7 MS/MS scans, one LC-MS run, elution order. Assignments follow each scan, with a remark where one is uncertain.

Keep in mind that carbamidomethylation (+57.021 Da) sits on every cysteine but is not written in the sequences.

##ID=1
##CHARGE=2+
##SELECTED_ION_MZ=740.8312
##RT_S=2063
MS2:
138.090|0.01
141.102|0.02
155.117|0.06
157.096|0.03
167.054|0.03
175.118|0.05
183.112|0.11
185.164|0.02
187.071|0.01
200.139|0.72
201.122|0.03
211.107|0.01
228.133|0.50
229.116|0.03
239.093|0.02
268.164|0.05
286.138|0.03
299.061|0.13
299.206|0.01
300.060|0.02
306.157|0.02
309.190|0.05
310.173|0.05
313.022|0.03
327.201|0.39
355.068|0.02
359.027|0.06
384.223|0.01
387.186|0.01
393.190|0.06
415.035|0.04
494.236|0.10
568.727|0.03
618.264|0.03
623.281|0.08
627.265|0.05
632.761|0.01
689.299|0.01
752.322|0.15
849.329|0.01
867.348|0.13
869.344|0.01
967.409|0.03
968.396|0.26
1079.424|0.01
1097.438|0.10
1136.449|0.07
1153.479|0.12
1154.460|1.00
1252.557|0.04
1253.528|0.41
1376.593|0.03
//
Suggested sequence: NLVGETN[+0.9840]EETSMR
ID confidence: firm, 99%
Calculated monoisotopic mass: 1479.6511 Da | Share of listed intensity explained: 82% | Cleavages seen: 11 of 12 | Protein: ATP-dependent RNA helicase DHX8 (DHX8, Q14562) | Taxon: Homo sapiens | Precursor neutral mass: 1479.648 Da
Fragment assignments:
- 157.096: internal VG
- 175.118: y1+
- 187.071: internal GE
- 200.139: a2+
- 211.107: b2-NH3+
- 228.133: b2+
- 286.138: internal VGE
- 299.206: a3+
- 306.157: y2+
- 309.190: b3-H2O+
- 310.173: b3-NH3+
- 327.201: b3+
- 384.223: b4+
- 387.186: internal VGET
- 393.190: y3+
- 494.236: y4+
- 568.727: y10-H2O++
- 618.264: y11-H2O++
- 623.281: y5+
- 627.265: y11++
- 752.322: y6+
- 867.348: y7+
- 968.396: y8+
- 1079.424: y9-H2O+
- 1097.438: y9+
- 1136.449: y10-H2O+
- 1154.460: y10+
- 1253.528: y11+

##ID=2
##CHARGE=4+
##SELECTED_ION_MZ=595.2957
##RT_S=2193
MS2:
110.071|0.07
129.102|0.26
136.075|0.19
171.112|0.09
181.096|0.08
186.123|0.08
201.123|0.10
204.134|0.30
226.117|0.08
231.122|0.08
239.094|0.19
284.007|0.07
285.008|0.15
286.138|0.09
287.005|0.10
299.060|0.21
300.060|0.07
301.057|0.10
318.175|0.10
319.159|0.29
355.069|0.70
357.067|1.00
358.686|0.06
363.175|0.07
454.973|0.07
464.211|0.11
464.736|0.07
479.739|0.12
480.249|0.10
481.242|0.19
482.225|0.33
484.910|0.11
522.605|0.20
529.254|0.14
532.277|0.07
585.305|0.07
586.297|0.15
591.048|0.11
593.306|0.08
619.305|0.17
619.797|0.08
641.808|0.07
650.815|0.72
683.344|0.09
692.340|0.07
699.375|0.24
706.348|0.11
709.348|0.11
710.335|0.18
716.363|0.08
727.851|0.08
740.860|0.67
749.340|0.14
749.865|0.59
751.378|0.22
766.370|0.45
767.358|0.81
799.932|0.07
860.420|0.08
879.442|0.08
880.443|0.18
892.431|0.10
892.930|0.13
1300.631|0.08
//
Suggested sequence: DKHVDRPPPEEPTIGDIYN[+0.9840]GK
ID confidence: firm, 98%
Calculated monoisotopic mass: 2377.1550 Da | Share of listed intensity explained: 52% | Cleavages seen: 11 of 20 | Protein: ATP-dependent RNA helicase DHX8 (DHX8, Q14562) | Taxon: Homo sapiens | Precursor neutral mass: 2377.154 Da
Fragment assignments:
- 110.071: imm. H
- 129.102: y1-H2O+
- 136.075: imm. Y
- 171.112: internal IG
- 186.123: y2-H2O+
- 204.134: y2+
- 226.117: b2-H2O+
- 286.138: internal IGD
- 319.159: y3+
- 363.175: b3-H2O+
- 464.211: y4-H2O+
- 464.736: b8-NH3++
- 480.249: b4+
- 482.225: y4+
- 586.297: b10++
- 591.048: prec-NH3++++
- 641.808: b11-H2O++
- 650.815: b11++
- 710.335: y6+
- 740.860: b13-H2O++
- 749.340: y7-H2O+
- 749.865: b13++
- 751.378: b6+
- 767.358: y7+
- 880.443: y8+
- 892.431: b16++
- 892.930: b16++ isotope
- 1300.631: b11+

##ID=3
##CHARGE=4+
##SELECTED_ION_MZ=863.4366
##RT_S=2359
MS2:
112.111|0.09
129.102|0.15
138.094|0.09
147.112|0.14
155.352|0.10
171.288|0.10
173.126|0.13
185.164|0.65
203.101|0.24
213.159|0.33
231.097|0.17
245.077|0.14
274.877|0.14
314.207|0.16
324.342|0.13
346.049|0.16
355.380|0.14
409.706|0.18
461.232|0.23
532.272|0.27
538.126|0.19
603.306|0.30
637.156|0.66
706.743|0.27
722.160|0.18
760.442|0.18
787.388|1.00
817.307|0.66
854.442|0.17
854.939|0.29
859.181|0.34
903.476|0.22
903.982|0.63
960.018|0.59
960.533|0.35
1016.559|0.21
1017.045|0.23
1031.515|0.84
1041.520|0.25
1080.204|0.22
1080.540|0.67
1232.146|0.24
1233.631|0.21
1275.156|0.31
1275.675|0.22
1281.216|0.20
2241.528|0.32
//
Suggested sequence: VLTEDENTSDSDIILVSDKSNTDVSLKQEKK
ID confidence: tentative, 60%
Alternative assignments: something else (tentative, 40%)
Precursor neutral mass: 3449.717 Da
Fragment assignments:
- 129.102: y1-H2O+
- 147.112: y1+
- 185.164: a2+
- 213.159: b2+
- 314.207: b3+
- 859.181: prec-NH3++++
- 903.476: y16++
- 960.018: y17++
- 1016.559: y18++
- 1275.156: y23++

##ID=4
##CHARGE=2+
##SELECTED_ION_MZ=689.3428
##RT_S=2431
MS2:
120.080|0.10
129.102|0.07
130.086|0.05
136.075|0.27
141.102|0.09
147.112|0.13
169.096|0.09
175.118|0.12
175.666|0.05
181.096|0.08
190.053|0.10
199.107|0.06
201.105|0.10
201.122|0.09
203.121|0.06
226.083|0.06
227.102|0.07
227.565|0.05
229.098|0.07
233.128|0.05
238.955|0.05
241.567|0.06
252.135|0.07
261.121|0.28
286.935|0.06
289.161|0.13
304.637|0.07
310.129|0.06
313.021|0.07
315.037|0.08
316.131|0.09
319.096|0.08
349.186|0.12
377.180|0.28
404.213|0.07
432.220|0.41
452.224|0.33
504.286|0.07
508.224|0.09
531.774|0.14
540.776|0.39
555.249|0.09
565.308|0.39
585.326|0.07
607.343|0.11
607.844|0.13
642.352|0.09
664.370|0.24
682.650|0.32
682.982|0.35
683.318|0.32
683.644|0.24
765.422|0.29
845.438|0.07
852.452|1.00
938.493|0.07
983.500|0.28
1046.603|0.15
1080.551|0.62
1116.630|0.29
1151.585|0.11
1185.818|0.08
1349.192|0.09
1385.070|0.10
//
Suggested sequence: Q[+0.9840]PAPMSTVLYNR
ID confidence: firm, 99%
Calculated monoisotopic mass: 1376.6758 Da | Share of listed intensity explained: 52% | Cleavages seen: 10 of 11 | Protein: NudC domain-containing protein 1 (NUDCD1, Q96RS6) | Taxon: Homo sapiens | Precursor neutral mass: 1376.671 Da
Fragment assignments:
- 136.075: imm. Y
- 141.102: internal PA-CO
- 169.096: internal PA
- 175.118: y1+
- 199.107: a2+
- 201.105: internal PM-CO
- 201.122: internal TV
- 227.102: b2+
- 229.098: internal PM
- 289.161: y2+
- 316.131: internal PMS
- 377.180: b4-H2O+
- 452.224: y3+
- 508.224: b5-H2O+
- 531.774: y9-H2O++
- 540.776: y9++
- 565.308: y4+
- 664.370: y5+
- 765.422: y6+
- 852.452: y7+
- 983.500: y8+
- 1080.551: y9+
- 1151.585: y10+

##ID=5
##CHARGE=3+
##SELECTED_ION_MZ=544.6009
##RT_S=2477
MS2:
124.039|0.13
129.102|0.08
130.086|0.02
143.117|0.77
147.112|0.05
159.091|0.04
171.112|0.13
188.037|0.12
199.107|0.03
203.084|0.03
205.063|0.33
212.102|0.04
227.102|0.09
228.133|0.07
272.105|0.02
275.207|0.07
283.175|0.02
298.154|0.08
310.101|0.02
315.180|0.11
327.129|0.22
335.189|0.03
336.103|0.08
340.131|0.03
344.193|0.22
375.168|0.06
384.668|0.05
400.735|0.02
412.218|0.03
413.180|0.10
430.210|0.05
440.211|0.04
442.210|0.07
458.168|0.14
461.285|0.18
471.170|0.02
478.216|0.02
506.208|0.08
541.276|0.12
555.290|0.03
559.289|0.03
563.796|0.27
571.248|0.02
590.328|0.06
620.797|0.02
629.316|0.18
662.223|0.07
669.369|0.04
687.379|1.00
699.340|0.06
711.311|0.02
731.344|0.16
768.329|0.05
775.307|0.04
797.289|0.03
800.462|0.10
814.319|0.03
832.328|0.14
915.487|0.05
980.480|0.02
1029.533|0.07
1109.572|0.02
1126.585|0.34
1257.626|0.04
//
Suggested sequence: GIGM[+15.9949]MPNDIPEWKK
ID confidence: firm, 99%
Calculated monoisotopic mass: 1630.7847 Da | Share of listed intensity explained: 87% | Cleavages seen: 12 of 13 | Protein: ATP-dependent RNA helicase DHX8 (DHX8, Q14562) | Taxon: Homo sapiens | Precursor neutral mass: 1630.781 Da
Fragment assignments:
- 129.102: y1-H2O+
- 130.086: y1-NH3+
- 143.117: a2+
- 147.112: y1+
- 159.091: imm. W
- 171.112: b2+
- 199.107: internal PE-CO
- 205.063: internal GM[+15.9949]
- 212.102: internal PN
- 227.102: internal PE
- 228.133: b3+
- 275.207: y2+
- 315.180: internal WK
- 327.129: internal PND
- 335.189: y5-H2O++
- 336.103: internal GM[+15.9949]M
- 344.193: y5++
- 375.168: b4+
- 400.735: y6++
- 413.180: internal PEW
- 440.211: internal PNDI
- 442.210: b5-CH4SO+
- 458.168: internal MPND
- 461.285: y3+
- 478.216: a5+
- 506.208: b5+
- 541.276: internal PEWK
- 563.796: y9++
- 590.328: y4+
- 620.797: y10-NH3++
- 629.316: y10++
- 669.369: y5-H2O+
- 687.379: y5+
- 699.340: y12-CH4SO++
- 731.344: y12++
- 768.329: b8-CH4SO+
- 800.462: y6+
- 814.319: b8-H2O+
- 832.328: b8+
- 915.487: y7+
- 1029.533: y8+
- 1126.585: y9+
- 1257.626: y10+

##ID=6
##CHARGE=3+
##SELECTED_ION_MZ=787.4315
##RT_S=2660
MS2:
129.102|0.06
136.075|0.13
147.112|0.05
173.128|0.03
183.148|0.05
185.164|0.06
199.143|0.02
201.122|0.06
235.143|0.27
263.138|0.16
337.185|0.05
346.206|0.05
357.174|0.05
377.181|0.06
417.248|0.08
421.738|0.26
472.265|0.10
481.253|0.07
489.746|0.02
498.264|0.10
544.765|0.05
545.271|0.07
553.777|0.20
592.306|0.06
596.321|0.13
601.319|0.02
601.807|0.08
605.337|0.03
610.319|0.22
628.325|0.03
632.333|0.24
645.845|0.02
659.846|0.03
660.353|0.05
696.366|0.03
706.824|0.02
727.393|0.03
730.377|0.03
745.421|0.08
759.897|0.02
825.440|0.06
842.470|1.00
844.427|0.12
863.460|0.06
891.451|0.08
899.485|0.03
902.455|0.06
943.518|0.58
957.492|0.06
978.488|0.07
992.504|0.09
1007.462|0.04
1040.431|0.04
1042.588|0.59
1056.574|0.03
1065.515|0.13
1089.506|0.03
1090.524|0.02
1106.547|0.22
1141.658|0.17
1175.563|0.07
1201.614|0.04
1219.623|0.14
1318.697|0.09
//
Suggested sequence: VYNSKTGIDQLVVTPISQAQAK
ID confidence: firm, 99%
Calculated monoisotopic mass: 2359.2747 Da | Share of listed intensity explained: 79% | Cleavages seen: 15 of 21 | Protein: ATP-dependent RNA helicase DHX8 (DHX8, Q14562) | Taxon: Homo sapiens | Precursor neutral mass: 2359.273 Da
Fragment assignments:
- 129.102: y1-H2O+
- 136.075: imm. Y
- 147.112: y1+
- 199.143: internal VV
- 201.122: y2-NH3+
- 235.143: a2+
- 263.138: b2+
- 346.206: y3+
- 357.174: internal IDQ
- 377.181: b3+
- 417.248: y4+
- 421.738: y8++
- 472.265: y9++
- 489.746: b9++
- 544.765: b10-H2O++
- 545.271: b10-NH3++
- 553.777: b10++
- 592.306: b5+
- 601.319: b11-H2O++
- 601.807: b11-NH3++
- 610.319: b11++
- 632.333: y6+
- 659.846: b12++
- 745.421: y7+
- 759.897: b14++
- 825.440: y8-NH3+
- 842.470: y8+
- 863.460: b8+
- 899.485: b17-H2O++
- 943.518: y9+
- 978.488: b9+
- 1042.588: y10+
- 1089.506: b10-NH3+
- 1106.547: b10+
- 1141.658: y11+
- 1201.614: b11-H2O+
- 1219.623: b11+
- 1318.697: b12+

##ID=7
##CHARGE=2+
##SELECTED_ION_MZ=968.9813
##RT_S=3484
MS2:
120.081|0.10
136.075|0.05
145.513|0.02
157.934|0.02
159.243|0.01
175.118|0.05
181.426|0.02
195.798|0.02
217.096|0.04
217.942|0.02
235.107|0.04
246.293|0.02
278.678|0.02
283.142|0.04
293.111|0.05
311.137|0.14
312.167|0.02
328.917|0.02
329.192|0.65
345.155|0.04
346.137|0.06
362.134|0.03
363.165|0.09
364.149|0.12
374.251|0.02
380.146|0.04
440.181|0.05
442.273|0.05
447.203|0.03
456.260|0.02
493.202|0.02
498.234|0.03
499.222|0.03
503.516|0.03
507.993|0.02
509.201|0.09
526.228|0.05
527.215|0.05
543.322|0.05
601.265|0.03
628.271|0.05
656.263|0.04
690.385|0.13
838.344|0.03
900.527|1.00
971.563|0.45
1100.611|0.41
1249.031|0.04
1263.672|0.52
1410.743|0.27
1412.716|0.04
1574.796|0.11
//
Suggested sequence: FSQYFYEAPIFTIPGR at M+1
ID confidence: good, 90%
Calculated monoisotopic mass: 1934.9567 Da | Share of listed intensity explained: 86% | Cleavages seen: 12 of 15 | Protein: ATP-dependent RNA helicase DHX8 (DHX8, Q14562) | Taxon: Homo sapiens | Precursor neutral mass: 1935.948 Da (M+1 peak)
Fragment assignments:
- 120.081: imm. F
- 136.075: imm. Y
- 175.118: y1+
- 217.096: b2-H2O+
- 235.107: b2+
- 283.142: internal YF-CO
- 293.111: internal YE
- 311.137: internal YF
- 312.167: y3-NH3+
- 329.192: y3+
- 345.155: b3-H2O+
- 346.137: b3-NH3+
- 363.165: b3+
- 364.149: internal YEA
- 440.181: internal FYE
- 442.273: y4+
- 498.234: a4+
- 509.201: b4-NH3+
- 526.228: b4+
- 543.322: y5+
- 656.263: b5-NH3+
- 690.385: y6+
- 900.527: y8+
- 971.563: y9+
- 1100.611: y10+
- 1263.672: y11+
- 1410.743: y12+

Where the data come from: The analysed material came from Homo sapiens. Digestion: trypsin. Ions fragmented via HCD.